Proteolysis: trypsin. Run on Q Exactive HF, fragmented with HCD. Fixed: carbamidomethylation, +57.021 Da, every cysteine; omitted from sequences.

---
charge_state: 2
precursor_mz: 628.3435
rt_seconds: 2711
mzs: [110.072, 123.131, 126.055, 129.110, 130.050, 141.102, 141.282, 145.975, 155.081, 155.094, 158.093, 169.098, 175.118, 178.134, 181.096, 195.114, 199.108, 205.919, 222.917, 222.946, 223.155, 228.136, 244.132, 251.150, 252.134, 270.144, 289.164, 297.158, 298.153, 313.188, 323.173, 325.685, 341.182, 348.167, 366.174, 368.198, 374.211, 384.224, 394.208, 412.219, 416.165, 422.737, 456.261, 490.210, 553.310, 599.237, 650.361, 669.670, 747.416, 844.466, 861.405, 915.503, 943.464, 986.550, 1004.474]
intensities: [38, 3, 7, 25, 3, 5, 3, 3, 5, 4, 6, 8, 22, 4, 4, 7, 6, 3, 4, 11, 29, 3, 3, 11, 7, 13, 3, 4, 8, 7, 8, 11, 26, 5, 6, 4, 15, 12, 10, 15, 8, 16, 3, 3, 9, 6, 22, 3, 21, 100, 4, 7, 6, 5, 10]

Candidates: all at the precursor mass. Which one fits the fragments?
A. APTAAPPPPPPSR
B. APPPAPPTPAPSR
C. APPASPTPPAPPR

Answer: A
How many b and y ions match? 15 for A, 2 for B and 2 for C.

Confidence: 99%
Assigned peaks: y1 = 175.118, y4 = 456.261, y5 = 553.310, y6 = 650.361, y6^2 = 325.685, y7 = 747.416, y7^2 = 374.211, y8 = 844.466, y8^2 = 422.737, y9 = 915.503, y10 = 986.550, b2 = 169.098, b3 = 270.144, b4 = 341.182, b5 = 412.219, y1-NH3 = 158.093, b3-H2O = 252.134, b4-H2O = 323.173, b5-H2O = 394.208, a2 = 141.102, a4 = 313.188, a5 = 384.224, int(PT-H2O) = 181.096, int(PP) = 195.114, int(PT) = 199.108